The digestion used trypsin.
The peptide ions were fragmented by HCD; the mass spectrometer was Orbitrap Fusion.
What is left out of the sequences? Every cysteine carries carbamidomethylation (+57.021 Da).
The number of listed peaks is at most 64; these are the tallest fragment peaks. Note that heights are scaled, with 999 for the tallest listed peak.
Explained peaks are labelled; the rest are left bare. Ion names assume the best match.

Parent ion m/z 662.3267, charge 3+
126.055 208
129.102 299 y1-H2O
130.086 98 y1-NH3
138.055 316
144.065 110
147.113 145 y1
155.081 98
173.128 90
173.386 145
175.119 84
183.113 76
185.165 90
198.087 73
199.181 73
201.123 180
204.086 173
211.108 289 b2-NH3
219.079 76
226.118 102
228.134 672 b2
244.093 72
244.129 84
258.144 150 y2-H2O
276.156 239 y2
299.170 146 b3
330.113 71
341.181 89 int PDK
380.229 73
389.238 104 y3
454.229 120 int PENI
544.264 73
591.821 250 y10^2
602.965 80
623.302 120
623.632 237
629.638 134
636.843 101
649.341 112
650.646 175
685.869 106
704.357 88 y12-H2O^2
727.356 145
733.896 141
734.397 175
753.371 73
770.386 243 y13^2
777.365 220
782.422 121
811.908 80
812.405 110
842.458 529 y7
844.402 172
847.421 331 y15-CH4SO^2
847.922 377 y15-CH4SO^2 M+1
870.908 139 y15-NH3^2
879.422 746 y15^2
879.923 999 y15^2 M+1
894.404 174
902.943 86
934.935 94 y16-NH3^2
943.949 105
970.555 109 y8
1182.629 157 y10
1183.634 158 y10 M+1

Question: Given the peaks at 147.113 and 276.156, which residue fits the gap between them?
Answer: Gap of 129.043 observed, consistent with residue mass 129.043 for glutamate (E).

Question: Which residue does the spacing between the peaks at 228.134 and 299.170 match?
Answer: The gap comes to 71.036. The residue that fits is alanine (A), residue mass 71.037.

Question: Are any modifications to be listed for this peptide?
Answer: Yes. What should be reported: oxidation on M4.

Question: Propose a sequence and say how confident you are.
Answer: VQAM(ox)NENPDKPENIIEK, 99%